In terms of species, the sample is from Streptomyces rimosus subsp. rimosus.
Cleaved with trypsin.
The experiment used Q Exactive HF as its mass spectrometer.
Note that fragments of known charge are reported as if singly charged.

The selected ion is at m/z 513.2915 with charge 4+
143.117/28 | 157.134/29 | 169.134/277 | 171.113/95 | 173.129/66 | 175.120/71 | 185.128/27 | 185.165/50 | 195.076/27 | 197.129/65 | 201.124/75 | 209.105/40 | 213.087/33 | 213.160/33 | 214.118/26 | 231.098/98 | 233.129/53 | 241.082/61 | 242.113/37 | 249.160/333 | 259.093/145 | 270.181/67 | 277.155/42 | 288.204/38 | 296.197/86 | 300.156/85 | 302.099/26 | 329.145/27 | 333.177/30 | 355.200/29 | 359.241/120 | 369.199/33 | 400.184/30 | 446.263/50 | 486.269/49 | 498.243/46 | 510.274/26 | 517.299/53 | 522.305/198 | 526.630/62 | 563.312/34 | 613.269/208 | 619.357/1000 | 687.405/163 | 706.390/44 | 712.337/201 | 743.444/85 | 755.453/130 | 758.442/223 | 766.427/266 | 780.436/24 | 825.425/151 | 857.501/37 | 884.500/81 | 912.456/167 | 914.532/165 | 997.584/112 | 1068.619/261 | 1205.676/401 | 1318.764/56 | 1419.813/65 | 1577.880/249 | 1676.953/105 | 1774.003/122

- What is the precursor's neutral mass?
  Take the m/z, subtract 1.00728, multiply what remains by 4, and you get 2049.137 Da.

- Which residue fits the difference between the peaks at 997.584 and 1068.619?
  The gap comes to 71.035. The residue that fits is alanine (A), residue mass 71.037.

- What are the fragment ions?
  y6 486.269
y8 755.453
y9 884.500
y10 997.584
y11 1068.619
y12 1205.676
y13 1318.764
y14 1419.813
y16 1577.880
y16+++ 526.630
y17 1676.953
y18 1774.003
b2 277.155
b14+++ 522.305
y2-NH3 201.124
y16-H2O++ 780.436
a2 249.160
PVGT internal 355.200

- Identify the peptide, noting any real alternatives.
  YIPVGTTIHAIELRPGGGAK, 99%

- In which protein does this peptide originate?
  Large ribosomal subunit protein uL2 (rplB, A0ABY3Z3Q2), residues 135 to 154.